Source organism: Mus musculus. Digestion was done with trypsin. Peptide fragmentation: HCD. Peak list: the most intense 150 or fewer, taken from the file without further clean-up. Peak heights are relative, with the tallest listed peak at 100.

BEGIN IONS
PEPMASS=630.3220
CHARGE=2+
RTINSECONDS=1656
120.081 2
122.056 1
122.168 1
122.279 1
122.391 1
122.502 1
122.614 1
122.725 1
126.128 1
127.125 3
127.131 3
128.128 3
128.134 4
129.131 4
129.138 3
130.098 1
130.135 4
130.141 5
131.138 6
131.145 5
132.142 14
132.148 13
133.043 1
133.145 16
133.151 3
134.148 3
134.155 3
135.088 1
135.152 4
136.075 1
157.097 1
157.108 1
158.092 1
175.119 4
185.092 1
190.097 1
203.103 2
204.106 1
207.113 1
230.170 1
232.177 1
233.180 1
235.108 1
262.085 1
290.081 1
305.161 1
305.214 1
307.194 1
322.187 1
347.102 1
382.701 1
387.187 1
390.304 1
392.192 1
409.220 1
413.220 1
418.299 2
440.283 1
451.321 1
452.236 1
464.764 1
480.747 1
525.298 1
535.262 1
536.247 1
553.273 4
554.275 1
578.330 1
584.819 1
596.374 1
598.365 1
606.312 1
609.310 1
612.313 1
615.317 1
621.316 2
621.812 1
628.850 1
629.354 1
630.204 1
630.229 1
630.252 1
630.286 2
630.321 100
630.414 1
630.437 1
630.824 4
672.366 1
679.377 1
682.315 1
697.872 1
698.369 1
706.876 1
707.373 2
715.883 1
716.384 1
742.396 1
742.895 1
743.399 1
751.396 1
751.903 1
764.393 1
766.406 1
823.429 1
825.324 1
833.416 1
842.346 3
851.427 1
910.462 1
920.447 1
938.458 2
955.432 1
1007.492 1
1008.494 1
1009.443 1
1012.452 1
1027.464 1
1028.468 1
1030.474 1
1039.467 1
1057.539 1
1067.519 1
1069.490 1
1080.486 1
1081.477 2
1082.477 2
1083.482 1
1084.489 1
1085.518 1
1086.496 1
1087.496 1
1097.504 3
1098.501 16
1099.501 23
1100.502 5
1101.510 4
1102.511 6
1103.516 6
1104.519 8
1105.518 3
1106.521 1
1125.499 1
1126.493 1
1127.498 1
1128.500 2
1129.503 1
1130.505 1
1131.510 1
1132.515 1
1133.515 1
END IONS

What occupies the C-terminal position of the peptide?
R, that is, arginine.

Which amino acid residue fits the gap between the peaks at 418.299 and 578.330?
The residue matching the gap of 160.031 is cysteine (C) with carbamidomethylation, residue mass 160.031.

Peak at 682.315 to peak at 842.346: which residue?
Taking the difference yields 160.031, in agreement with cysteine (C) with carbamidomethylation, residue mass 160.031.

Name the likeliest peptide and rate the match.
(tmtpro)-LC(cam)EGSSFR, 0.99

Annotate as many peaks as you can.
120.081 is F immonium | 126.128 is tag reporter | 127.125 is tag reporter | 127.131 is tag reporter | 128.128 is tag reporter | 128.134 is tag reporter | 129.131 is tag reporter | 129.138 is tag reporter | 130.135 is tag reporter | 130.141 is tag reporter | 131.138 is tag reporter | 131.145 is tag reporter | 132.142 is tag reporter | 132.148 is tag reporter | 133.043 is C(cam) immonium | 133.145 is tag reporter | 133.151 is tag reporter | 134.148 is tag reporter | 134.155 is tag reporter | 135.152 is tag reporter | 157.108 is y1-H2O | 158.092 is y1-NH3 | 175.119 is y1 | 305.161 is y2-NH3 | 305.214 is intact tag | 322.187 is y2 | 347.102 is C(cam)EG internal | 390.304 is a1 | 392.192 is y3-NH3 | 409.220 is y3 | 418.299 is b1 | 535.262 is y5-H2O | 536.247 is y5-NH3 | 553.273 is y5 | 554.275 is y5 13C | 578.330 is b2 | 621.316 is parent-H2O 2+ | 621.812 is parent-H2O 2+ 13C | 630.321 is parent 2+ | 630.824 is parent 2+ 13C | 679.377 is a3 | 682.315 is y6 | 707.373 is b3 | 764.393 is b4 | 823.429 is a5 | 825.324 is y7-NH3 | 833.416 is b5-H2O | 842.346 is y7 | 851.427 is b5 | 910.462 is a6 | 920.447 is b6-H2O | 938.458 is b6 | 1067.519 is b7-H2O | 1085.518 is b7

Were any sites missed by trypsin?
Missed cleavages: none.

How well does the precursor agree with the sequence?
Referenced to the computed m/z of 630.3223, the error is -0.5 ppm.

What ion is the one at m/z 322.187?
The peak at m/z 322.187 is y2: the last 2 residues (FR), charge 1+.